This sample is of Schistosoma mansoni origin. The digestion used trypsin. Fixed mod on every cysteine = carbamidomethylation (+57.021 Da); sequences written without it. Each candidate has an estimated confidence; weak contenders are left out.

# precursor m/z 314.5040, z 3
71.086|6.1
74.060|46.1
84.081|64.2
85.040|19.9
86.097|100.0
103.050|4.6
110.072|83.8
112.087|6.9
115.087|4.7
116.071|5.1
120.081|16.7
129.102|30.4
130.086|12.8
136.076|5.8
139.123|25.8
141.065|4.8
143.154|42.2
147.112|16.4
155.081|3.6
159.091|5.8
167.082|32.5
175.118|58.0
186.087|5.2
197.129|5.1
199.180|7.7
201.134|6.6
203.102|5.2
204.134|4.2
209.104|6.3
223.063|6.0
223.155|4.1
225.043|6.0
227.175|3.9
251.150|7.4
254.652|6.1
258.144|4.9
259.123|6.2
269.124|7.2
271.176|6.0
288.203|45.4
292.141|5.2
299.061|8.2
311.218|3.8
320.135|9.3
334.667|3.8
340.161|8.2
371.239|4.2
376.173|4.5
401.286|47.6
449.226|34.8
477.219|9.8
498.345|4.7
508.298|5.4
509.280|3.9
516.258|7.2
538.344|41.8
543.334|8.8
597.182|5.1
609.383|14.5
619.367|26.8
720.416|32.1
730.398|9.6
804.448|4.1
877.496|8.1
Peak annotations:
175.118	y1+
288.203	y2+
401.286	y3+
538.344	y4+
609.383	y5+
271.176	y2-NH3+
720.416	y6-NH3+
141.065	b2-CH4SO+
269.124	b3-CH4SO+
340.161	b4-CH4SO+
477.219	b5-CH4SO+
186.087	GQ internal
199.180	LL-CO internal
209.104	AH internal
223.155	HL-CO internal
227.175	LL internal
251.150	HL internal
86.097	imm. L/I
110.072	imm. H
112.087	imm. R-NH3
Rank 1: M[+15.9949]GQAHLLR - 0.99
Modified residues: oxidation on M1 | Monoisotopic mass: 940.4913 Da | Precursor mass error: -1.2 ppm | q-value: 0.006 | Neutral mass: 940.490 Da